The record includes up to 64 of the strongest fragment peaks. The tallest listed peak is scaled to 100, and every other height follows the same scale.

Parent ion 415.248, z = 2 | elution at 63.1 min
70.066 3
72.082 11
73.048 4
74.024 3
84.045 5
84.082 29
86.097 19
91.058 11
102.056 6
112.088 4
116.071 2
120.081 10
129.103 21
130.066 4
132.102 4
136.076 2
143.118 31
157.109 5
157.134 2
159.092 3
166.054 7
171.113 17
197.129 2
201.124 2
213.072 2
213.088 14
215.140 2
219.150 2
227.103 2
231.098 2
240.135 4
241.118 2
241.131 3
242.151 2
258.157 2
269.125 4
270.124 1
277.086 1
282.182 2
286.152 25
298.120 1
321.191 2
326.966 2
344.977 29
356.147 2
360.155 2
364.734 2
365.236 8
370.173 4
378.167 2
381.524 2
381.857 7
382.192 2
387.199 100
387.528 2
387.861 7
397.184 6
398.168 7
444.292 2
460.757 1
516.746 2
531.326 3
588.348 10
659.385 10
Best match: GLAGSVRGL
Reliability: highly likely
Formula: C35H64N12O11 | Cleavages seen: 6 of 8 | Residues whose order the peaks leave open: G1-L2, V6-R7
Peak assignments: 72.082 -> imm. V, 86.097 -> imm. L/I, 112.088 -> imm. R-NH3, 132.102 -> y1, 143.118 -> a2, 171.113 -> b2, 242.151 -> b3, 321.191 -> b7++, 444.292 -> y4, 531.326 -> y5, 588.348 -> y6, 659.385 -> y7

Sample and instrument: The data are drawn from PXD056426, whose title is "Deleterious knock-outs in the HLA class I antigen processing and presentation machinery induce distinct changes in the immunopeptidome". The sample comes from Homo sapiens. The study examines how knocking out single genes of the HLA class I antigen processing and presentation machinery (B2M, TAP1, TAP2, TAPBP, IRF2, PDIA3, ERAP1, GANAB, SPPL3, CANX, CALR) in isogenic HAP1 cells changes the presented immunopeptidome compared with wild type cells. Three biological replicates per clone were immunoprecipitated for HLA-I peptides and measured by DDA and DIA, alongside shotgun proteomics. Sample conditions: strain: HAP1; material: cultured cells; extract: HLA class I immunopeptides (W6/32 immunoprecipitation). These peptides were analyzed without prior protease digestion. Run on Q Exactive HF, fragmented with HCD.